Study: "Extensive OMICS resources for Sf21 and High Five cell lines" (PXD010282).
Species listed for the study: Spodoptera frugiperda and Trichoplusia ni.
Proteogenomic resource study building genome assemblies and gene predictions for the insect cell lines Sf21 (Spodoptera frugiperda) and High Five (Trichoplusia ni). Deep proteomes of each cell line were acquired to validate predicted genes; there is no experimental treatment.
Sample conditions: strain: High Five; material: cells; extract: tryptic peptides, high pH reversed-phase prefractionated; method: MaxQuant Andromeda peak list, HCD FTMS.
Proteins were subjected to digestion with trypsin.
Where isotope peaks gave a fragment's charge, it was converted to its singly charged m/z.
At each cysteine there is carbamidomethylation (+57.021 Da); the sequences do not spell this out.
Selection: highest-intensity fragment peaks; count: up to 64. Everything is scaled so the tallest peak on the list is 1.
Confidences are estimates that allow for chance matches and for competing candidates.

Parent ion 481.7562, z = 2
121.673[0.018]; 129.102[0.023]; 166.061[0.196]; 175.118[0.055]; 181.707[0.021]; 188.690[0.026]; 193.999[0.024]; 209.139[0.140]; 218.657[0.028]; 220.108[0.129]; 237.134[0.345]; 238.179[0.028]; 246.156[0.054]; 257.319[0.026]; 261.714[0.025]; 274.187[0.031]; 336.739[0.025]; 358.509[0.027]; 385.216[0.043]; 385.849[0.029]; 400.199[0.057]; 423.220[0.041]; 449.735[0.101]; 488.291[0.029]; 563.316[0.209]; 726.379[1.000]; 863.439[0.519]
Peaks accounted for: 175.118 y1, 209.139 a2, 237.134 b2, 400.199 b3, 423.220 y7-H2O²⁺, 563.316 y5, 726.379 y6, 863.439 y7
Top hit: VHYTSSLR
Posterior probability: 0.99
Modified residues: none | Theoretical neutral mass: 961.4981 Da | Backbone bonds with an ion: 4 of 7 | Source protein: MOXD1 homolog 1-like (LOC113499082, A0A7E5W3P6) | Taxon: Trichoplusia ni